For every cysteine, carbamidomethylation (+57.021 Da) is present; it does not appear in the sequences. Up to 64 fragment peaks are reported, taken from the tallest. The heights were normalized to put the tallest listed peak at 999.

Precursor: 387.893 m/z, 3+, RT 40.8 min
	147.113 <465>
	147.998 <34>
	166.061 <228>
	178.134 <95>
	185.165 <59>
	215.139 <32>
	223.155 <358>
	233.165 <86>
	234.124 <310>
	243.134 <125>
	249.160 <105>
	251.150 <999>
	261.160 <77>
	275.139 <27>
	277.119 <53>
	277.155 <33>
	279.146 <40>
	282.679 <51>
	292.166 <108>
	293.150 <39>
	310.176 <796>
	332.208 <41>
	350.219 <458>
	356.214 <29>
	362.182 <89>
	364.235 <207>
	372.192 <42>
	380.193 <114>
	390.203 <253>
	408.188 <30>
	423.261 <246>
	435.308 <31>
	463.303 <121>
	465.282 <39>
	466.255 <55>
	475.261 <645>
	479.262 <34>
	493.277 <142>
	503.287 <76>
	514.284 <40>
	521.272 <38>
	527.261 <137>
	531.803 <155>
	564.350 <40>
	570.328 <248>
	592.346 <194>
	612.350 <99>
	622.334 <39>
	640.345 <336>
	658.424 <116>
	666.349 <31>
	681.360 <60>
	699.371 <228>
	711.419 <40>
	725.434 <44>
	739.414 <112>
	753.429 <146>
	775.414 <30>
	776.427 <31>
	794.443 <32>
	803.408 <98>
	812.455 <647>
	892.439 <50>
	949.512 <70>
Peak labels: y1 +K 147.113, y2 +Y 310.176, y3 +L 423.261, y4 +F 570.328, y5 +E 699.371, y6 +L 812.455, y7 +H 949.512, y7²⁺ 475.261, y8²⁺ +L 531.803, b3 +VLH 350.219, b4 +L 463.303, b5 +E 592.346, b6 +F 739.414, y2-H2O 292.166, y2-NH3 293.150, y4-NH3²⁺ 277.155, y5-H2O 681.360, y6-H2O 794.443, y7-H2O²⁺ 466.255, b3-H2O 332.208, a2 185.165, a4 435.308, a5 564.350, a6 711.419, LE-CO internal 215.139, LH-CO internal 223.155, FL-CO internal 233.165, LE internal 243.134, LH internal 251.150, FL internal 261.160, EF internal 277.119, HLE-H2O internal 362.182, LHL internal 364.235, LEF-H2O internal 372.192, HLE internal 380.193, LEF internal 390.203, LHLE internal 493.277, LEFL internal 503.287, HLEF internal 527.261
Sequence: VLHLEFLYK (firm)
Calculated monoisotopic mass: 1160.6594 Da; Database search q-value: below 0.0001; Measured neutral mass: 1160.657 Da

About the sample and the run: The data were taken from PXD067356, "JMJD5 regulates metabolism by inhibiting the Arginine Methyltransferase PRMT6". Species listed for the study: Homo sapiens and Mus musculus. Recorded for this sample: genotype: JMJD5 wild type. Protein cleavage by trypsin. Note that the data were acquired on Orbitrap Fusion Lumos with HCD fragmentation.